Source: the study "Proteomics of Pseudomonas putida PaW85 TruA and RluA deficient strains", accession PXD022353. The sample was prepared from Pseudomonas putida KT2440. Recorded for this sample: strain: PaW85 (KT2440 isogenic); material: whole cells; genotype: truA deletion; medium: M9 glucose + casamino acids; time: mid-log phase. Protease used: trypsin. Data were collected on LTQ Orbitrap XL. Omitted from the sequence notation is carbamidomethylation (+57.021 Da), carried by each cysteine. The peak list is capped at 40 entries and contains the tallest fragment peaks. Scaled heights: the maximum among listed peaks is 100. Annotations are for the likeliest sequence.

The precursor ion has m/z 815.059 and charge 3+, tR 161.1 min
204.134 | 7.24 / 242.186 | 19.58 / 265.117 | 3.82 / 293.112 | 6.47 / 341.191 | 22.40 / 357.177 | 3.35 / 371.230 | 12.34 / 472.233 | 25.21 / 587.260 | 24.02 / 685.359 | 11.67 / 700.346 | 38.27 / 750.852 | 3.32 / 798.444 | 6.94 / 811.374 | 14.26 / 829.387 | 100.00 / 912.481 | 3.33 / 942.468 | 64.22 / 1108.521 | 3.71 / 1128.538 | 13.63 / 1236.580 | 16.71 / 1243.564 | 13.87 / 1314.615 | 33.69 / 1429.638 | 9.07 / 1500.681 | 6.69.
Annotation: 204.134 is y2 +GK, 341.191 is y3 +H, 472.233 is y4 +M, 587.260 is y5 +D, 700.346 is y6 +L, 829.387 is y7 +E, 942.468 is y8 +I, 1128.538 is y9 +W, 1243.564 is y10 +D, 1429.638 is y12 +GE, 242.186 is b2 +LK, 371.230 is b3 +E, 685.359 is b7, 798.444 is b8 +I, 912.481 is b9 +N, 1314.615 is b13, 1500.681 is b14 +W, 750.852 is b14++, 811.374 is y7-H2O, 357.177 is internal GADI
Match: LKEAGADINTGEDWIELDMHGK with an M+1 precursor [good]
Mods: none
Calculated mass: 2441.1533 Da
Explained intensity: 93%
Precursor neutral mass: 2442.155 Da (M+1 peak)